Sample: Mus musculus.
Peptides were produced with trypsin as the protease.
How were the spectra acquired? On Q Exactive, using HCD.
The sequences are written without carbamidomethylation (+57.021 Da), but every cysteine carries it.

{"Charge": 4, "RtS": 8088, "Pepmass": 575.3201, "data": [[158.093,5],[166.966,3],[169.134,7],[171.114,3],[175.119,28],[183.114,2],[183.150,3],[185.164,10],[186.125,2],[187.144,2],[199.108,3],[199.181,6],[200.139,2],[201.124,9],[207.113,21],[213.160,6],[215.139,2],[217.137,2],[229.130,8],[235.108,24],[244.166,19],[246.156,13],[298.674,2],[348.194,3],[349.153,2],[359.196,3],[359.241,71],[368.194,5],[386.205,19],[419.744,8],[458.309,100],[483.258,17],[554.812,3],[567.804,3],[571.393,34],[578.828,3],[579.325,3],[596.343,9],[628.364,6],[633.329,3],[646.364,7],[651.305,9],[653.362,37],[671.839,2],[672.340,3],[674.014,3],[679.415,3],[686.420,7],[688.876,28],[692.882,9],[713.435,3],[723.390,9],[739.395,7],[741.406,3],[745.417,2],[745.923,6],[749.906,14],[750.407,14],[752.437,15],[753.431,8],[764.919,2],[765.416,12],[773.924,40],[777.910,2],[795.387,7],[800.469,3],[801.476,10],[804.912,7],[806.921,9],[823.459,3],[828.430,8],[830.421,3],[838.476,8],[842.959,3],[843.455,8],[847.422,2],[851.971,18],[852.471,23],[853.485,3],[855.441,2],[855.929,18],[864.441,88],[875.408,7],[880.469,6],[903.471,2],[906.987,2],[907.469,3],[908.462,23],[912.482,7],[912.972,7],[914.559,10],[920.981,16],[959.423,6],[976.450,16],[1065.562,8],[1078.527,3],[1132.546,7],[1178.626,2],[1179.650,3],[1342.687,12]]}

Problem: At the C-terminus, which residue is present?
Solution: Arginine, written R.

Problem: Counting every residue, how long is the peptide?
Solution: The peptide is 21 residues long.

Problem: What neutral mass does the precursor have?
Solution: The calculation (m/z − 1.00728) × 4 returns 2297.251 Da.

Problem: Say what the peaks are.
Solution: 175.12 = y1 +R; 246.16 = y2 +A; 359.24 = y3 +I; 458.31 = y4 +V; 571.39 = y5 +L; 686.42 = y6 +D; 800.47 = y7 +N; 723.39 = y12++; 773.92 = y13++ +T; 823.46 = y14++ +V; 851.97 = y15++ +G; 200.14 = b2 +KA; 386.21 = b4 +GE; 483.26 = b5 +P; 596.34 = b6 +L; 298.67 = b6++; 653.36 = b7 +G; 752.44 = b8 +V; 853.49 = b9 +T; 578.83 = b11++ +FR; 628.36 = b12++ +V; 692.88 = b13++ +E; 749.91 = b14++ +N; 806.92 = b15++ +N; 864.44 = b16++ +D; 920.98 = b17++ +L; 158.09 = y1-NH3; 229.13 = y2-NH3; 764.92 = y13-H2O++; 765.42 = y13-NH3++; 842.96 = y15-H2O++; 843.46 = y15-NH3++; 183.11 = b2-NH3; 368.19 = b4-H2O; 855.44 = b16-H2O++; 855.93 = b16-NH3++; 171.11 = internal-LG; 185.16 = internal-LV-CO; 201.12 = internal-VT; 213.16 = internal-LV; 348.19 = internal-VTF; 579.33 = b11++ iso1; 750.41 = b14++ iso1; 852.47 = y15++ iso1

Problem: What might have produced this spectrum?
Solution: {"KAGEPLGVTFRVENNDLVIAR": "confident, 99%"}